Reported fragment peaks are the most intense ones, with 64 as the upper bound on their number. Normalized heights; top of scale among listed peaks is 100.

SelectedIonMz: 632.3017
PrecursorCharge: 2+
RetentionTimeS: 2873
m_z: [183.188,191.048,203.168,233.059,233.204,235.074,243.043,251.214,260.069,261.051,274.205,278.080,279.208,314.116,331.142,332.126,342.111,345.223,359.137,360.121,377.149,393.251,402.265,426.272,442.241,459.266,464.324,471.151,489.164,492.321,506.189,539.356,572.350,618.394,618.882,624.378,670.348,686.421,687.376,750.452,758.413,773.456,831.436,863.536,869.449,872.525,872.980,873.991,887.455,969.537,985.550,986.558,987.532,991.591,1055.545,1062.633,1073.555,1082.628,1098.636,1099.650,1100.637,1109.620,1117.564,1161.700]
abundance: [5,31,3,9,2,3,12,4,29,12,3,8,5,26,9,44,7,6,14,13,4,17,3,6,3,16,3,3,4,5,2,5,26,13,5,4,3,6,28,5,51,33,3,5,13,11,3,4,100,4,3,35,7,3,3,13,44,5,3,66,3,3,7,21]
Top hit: [Carbamyl]-M[Oxidation]SVEADINGLR (prob. 99%)
Modified residues: carbamylation on the N-terminus and oxidation on M1
Theoretical neutral mass: 1262.5925 Da
Precursor error: -2.9 ppm
Backbone bonds with an ion: 8 of 10
Fragment annotation: 887.455 = y8, 758.413 = y7, 1073.555 = y10, 191.048 = b1, 260.069 = b2-H2O, 687.376 = y6, 572.350 = y5, 459.266 = y4, 359.137 = b3-H2O, 869.449 = y8-H2O, 278.080 = b2, 345.223 = y3, 377.149 = b3, 1055.545 = y10-H2O, 442.241 = y4-NH3, 670.348 = y6-NH3, 506.189 = b4

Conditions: The analysed material came from Homo sapiens. Sample details: strain: BT-474; material: cultured breast cancer cells; extract: full proteome, hydrophilic strong anion exchange fractionation; fraction: 10. Digestion was done with trypsin. How were the ions fragmented? By HCD.